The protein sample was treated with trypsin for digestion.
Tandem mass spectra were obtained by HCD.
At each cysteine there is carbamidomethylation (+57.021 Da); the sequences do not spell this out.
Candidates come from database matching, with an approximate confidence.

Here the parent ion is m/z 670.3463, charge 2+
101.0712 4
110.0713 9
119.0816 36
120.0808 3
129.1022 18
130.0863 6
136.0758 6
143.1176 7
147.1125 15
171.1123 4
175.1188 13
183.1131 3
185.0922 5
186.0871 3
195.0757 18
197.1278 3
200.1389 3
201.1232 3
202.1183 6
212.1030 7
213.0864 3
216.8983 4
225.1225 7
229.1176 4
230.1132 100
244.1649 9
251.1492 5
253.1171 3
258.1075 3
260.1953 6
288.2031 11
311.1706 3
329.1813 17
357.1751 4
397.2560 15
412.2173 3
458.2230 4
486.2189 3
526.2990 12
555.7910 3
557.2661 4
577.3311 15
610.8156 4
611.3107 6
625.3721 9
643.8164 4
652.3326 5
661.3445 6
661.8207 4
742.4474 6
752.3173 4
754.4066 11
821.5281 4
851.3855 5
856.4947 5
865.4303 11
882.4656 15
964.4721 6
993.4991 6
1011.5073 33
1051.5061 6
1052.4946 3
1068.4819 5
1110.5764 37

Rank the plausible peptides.
TQVEQEVEHLK
Assignment confidence: confident, 99%
Other possibilities: n/a

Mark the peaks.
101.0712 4 immonium Q
110.0713 9 immonium H
119.0816 36 unknown
120.0808 3 unknown
129.1022 18 y1-H2O
130.0863 6 y1-NH3
136.0758 6 unknown
143.1176 7 unknown
147.1125 15 y1
171.1123 4 unknown
175.1188 13 unknown
183.1131 3 unknown
185.0922 5 unknown
186.0871 3 unknown
195.0757 18 unknown
197.1278 3 unknown
200.1389 3 unknown
201.1232 3 VE-CO internal
202.1183 6 a2
212.1030 7 b2-H2O
213.0864 3 b2-NH3
216.8983 4 unknown
225.1225 7 unknown
229.1176 4 VE internal
230.1132 100 b2
244.1649 9 unknown
251.1492 5 HL internal
253.1171 3 unknown
258.1075 3 EQ internal
260.1953 6 y2
288.2031 11 unknown
311.1706 3 b3-H2O
329.1813 17 b3
357.1751 4 QVE internal
397.2560 15 y3
412.2173 3 unknown
458.2230 4 b4
486.2189 3 VEQE internal
526.2990 12 y4
555.7910 3 y9 2+
557.2661 4 unknown
577.3311 15 unknown
610.8156 4 y10-H2O 2+
611.3107 6 y10-NH3 2+
625.3721 9 unknown
643.8164 4 unknown
652.3326 5 unknown
661.3445 6 precursor-H2O 2+
661.8207 4 unknown
742.4474 6 unknown
752.3173 4 unknown
754.4066 11 y6
821.5281 4 unknown
851.3855 5 unknown
856.4947 5 unknown
865.4303 11 unknown
882.4656 15 y7
964.4721 6 unknown
993.4991 6 y8-H2O
1011.5073 33 y8
1051.5061 6 unknown
1052.4946 3 unknown
1068.4819 5 unknown
1110.5764 37 y9

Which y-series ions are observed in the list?
y1, y2, y3, y4, y6, y7, y8 and y9.